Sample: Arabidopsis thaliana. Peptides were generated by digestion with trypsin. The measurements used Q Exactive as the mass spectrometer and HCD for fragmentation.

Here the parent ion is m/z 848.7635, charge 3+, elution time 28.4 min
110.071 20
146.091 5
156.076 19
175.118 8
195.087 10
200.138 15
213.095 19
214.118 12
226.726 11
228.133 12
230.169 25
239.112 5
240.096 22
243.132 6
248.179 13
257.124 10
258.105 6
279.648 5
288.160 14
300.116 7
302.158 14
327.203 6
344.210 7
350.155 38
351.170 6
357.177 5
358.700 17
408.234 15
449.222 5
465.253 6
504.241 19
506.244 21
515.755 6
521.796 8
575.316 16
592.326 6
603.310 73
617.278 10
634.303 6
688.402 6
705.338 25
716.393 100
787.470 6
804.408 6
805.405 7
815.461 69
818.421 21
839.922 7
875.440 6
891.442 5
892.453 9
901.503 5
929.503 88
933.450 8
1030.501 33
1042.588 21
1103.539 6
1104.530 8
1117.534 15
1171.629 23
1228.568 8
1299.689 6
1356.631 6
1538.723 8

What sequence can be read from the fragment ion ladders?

For the precursor at m/z 848.7635 in charge state 3+, the neutral mass is 2543.269 Da.

y series from the C-terminal end, starting value H2O + H+ (19.018):
y1 156.076: +137.058 = H
y2 213.095: +57.019 = G
y3 350.155: +137.060 = H
y4 449.222: +99.067 = V
y5 506.244: +57.022 = G
y6 634.303: +128.059 = Q
y7 705.338: +71.035 = A
y8 818.421: +113.083 = L/I
y9 933.450: +115.029 = D
y10 1030.501: +97.051 = P
y11 1117.534: +87.033 = S
Delta (MH+ - last y): 1426.74 = a gap (residues unknown)

From a start of one proton (1.007), the b ions read from the N-terminal end:
b2 504.241: +503.234 = possibly C(+57.02) + N, after taking off the terminal +229.16 (order not shown)
b3 603.310: +99.069 = V
b4 716.393: +113.083 = L/I
b5 815.461: +99.068 = V
b6 929.503: +114.042 = N
b7 1042.588: +113.085 = L/I
b8 1171.629: +129.041 = E
b9 1299.689: +128.060 = Q

The complement of y 1117.534 lies 128.06 from b 1299.689: Q

Sequence with mass gaps: {503.234}VLVNLEQQSPDLAQGVHGH. Leu and Ile weigh the same, so both are written L.

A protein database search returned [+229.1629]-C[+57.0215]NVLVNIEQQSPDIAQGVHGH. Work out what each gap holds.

503.234 Da is [+229.1629]-C[+57.0215]N, whose residues add up to 503.237.
Its calculated mass is 2543.275 Da, and the precursor gives 2543.269.

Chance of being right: 0.99
Identified fragments:
110.071: immonium H
156.076: y(1)
195.087: y(2)-H2O
200.138: NI-CO internal
213.095: y(2)
214.118: NV internal
228.133: NI internal
230.169: cleaved tag
240.096: EQ-H2O internal
243.132: IE internal
257.124: QQ internal
258.105: EQ internal
300.116: SPD internal
327.203: NVL internal
350.155: y(3)
351.170: GVHG internal
357.177: NIE internal
449.222: y(4)
504.241: b(2)
506.244: y(5)
515.755: y(10)(2+)
575.316: a(3)
603.310: b(3)
617.278: y(6)-NH3
634.303: y(6)
688.402: a(4)
705.338: y(7)
716.393: b(4)
787.470: a(5)
815.461: b(5)
818.421: y(8)
901.503: a(6)
929.503: b(6)
933.450: y(9)
1030.501: y(10)
1042.588: b(7)
1117.534: y(11)
1171.629: b(8)
1228.568: y(12)-NH3
1299.689: b(9)
1356.631: y(13)-NH3